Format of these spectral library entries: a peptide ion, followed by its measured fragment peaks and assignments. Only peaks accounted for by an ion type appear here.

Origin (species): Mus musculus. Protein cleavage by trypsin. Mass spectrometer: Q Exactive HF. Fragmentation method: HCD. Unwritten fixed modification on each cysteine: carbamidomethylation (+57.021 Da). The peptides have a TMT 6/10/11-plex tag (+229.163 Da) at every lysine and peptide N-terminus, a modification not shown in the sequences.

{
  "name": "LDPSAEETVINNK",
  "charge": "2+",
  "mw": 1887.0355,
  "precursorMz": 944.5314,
  "mz_values": [230.17,315.26,343.25,376.28,417.16,458.28,490.32,514.21,604.36,713.40,717.45,816.52,842.45,917.56,971.49,1072.54,1413.75,1430.77],
  "intensity_values": [100,11,9,19,2,72,4,3,15,3,12,4,3,4,4,3,2,10],
  "label": ["intact tag","a1","b1","y1","int SAEE","b2","y2","int PSAEE","y3","b5","y4","y5","b6","y6","b7","b8","y11-NH3","y11"]
}
Probability correct: 99%

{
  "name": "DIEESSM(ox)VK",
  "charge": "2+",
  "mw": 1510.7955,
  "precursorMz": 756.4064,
  "mz_values": [230.17,345.20,376.28,430.29,458.28,475.34,558.38,559.33,587.32,645.41,688.37,716.37,724.41,732.45,803.40,861.49,862.43,872.42,890.43,973.47,990.53,1072.54,1103.62],
  "intensity_values": [100,99,50,25,27,21,17,15,35,8,12,37,29,16,21,10,11,9,22,25,10,12,9],
  "label": ["intact tag","b1","y1","a2","b2","y2","y3-CH4SO","a3","b3","y4-CH4SO","a4","b4","prec-CH4SO²⁺","y5-CH4SO","b5","y6-CH4SO","a6","b6-H2O","b6","b7-CH4SO","y7-CH4SO","b8-CH4SO","y8-CH4SO"]
}
Probability correct: 99%

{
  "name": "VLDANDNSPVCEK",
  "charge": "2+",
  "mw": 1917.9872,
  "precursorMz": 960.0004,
  "mz_values": [230.17,301.24,329.24,376.28,505.32,557.35,665.35,742.43,857.46,861.47],
  "intensity_values": [100,22,21,20,5,30,12,3,6,4],
  "label": ["intact tag","a1","b1","y1","y2","b3","y3","b5","b6","y5"]
}
Probability correct: 99%